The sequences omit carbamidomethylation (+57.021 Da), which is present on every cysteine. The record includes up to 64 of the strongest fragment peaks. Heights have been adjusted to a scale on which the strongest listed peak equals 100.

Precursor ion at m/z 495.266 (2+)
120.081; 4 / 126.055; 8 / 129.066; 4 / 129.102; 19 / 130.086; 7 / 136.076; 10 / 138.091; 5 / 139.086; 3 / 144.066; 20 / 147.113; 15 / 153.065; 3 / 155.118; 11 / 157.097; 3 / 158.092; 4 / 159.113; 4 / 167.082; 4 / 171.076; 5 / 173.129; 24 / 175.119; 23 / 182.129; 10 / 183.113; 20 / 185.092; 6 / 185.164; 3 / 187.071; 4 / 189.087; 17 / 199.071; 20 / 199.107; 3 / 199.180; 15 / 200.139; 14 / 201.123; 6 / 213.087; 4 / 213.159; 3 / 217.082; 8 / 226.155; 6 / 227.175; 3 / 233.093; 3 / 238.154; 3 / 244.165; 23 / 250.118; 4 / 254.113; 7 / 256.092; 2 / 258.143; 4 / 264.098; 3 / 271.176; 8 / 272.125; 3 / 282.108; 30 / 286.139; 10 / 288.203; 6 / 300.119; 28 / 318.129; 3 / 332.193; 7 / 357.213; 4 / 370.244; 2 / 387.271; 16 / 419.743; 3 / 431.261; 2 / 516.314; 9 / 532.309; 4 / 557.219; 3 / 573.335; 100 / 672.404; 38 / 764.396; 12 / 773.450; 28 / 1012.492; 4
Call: DTTVGEVIR 0.99
Chemical formula: C41H72N12O16 | Theoretical neutral mass: 988.5189 Da | Observed mass: 988.517 Da | Residues the ladder does not order: D1-T2
Peak assignments: y1 175.12; y2 288.20; y3 387.27; y4 516.31; y5 573.34; y6 672.40; y7 773.45; b2 217.08; b3 318.13; y1-NH3 158.09; y2-NH3 271.18; y3-NH3 370.24; b2-H2O 199.07; b3-H2O 300.12; a2 189.09; VG-CO internal 129.10; VG internal 157.10; TV-CO internal 173.13; TV-H2O internal 183.11; VI-CO internal 185.16; GE internal 187.07; TV internal 201.12; VI internal 213.16; TVG internal 258.14; VGE internal 286.14

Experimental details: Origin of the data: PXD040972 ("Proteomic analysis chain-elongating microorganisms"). Sample details: organism: Clostridium kluyveri-dominated enrichment culture; material: cell pellet; medium: mineral medium. Enzyme used for proteolysis: trypsin. The peptide ions were fragmented by HCD; the mass spectrometer was Q Exactive.